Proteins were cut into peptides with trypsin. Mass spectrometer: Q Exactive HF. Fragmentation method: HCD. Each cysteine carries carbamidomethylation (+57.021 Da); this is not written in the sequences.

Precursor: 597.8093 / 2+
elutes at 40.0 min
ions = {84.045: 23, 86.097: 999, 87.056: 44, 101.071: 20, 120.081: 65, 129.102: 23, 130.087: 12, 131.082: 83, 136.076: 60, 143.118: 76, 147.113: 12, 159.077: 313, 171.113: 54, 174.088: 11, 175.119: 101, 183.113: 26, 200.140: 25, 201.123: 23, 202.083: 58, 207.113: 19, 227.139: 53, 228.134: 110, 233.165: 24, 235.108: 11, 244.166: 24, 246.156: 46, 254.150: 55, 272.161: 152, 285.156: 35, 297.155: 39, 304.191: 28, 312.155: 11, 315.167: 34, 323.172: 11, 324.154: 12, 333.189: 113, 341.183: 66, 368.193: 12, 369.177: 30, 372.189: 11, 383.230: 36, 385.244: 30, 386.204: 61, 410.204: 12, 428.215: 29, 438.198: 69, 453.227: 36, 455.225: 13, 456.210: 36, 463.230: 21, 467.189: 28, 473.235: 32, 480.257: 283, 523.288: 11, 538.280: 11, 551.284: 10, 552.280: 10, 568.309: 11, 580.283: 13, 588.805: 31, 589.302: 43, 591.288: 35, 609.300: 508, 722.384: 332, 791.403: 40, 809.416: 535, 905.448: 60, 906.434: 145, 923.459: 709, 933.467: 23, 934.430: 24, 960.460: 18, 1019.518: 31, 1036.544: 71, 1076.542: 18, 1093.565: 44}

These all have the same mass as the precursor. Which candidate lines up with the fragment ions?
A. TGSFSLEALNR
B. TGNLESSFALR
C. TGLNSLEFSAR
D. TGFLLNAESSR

Choose C, TGLNSLEFSAR. Matched b and y ions by option: 4 for A, 6 for B, 14 for C and 5 for D.

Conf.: 99%
Fragment matches: imm. L/I (86.097) | y_8 (923.459) | y_7 (809.416) | y_5 (609.300) | y_6 (722.384) | b_2 (159.077) | y_4 (480.257) | b_3 (272.161) | y_8-NH3 (906.434) | y_3 (333.189) | int LN (228.134) | y_1 (175.119) | a_2 (131.082) | int GL-CO (143.118) | y_9 (1036.544) | imm. F (120.081) | b_4 (386.204) | y_8-H2O (905.448) | int NS (202.083) | b_3-H2O (254.150) | int GL (171.113) | y_2 (246.156) | imm. N (87.056) | y_10 (1093.565) | precursor-NH3^2 (589.302) | y_7-H2O (791.403) | int LNS-H2O (297.155) | b_5-NH3 (456.210) | y_8-H2O^2 (453.227) | int GLN (285.156) | y_5-H2O (591.288) | int LNS (315.167) | b_5 (473.235) | y_9-NH3 (1019.518) | precursor-H2O^2 (588.805) | b_4-NH3 (369.177) | int SL-H2O (183.113) | int LN-CO (200.140) | a_3 (244.166) | imm. E-H2O (84.045) | int SL (201.123) | y_4-NH3 (463.230) | int FS-CO (207.113) | y_10-NH3 (1076.542) | b_5-H2O (455.225) | b_4-H2O (368.193) | y_10-H2O^2 (538.280) | int NS-CO (174.088) | int GLNS (372.189) | int FS (235.108) | b_6-H2O (568.309)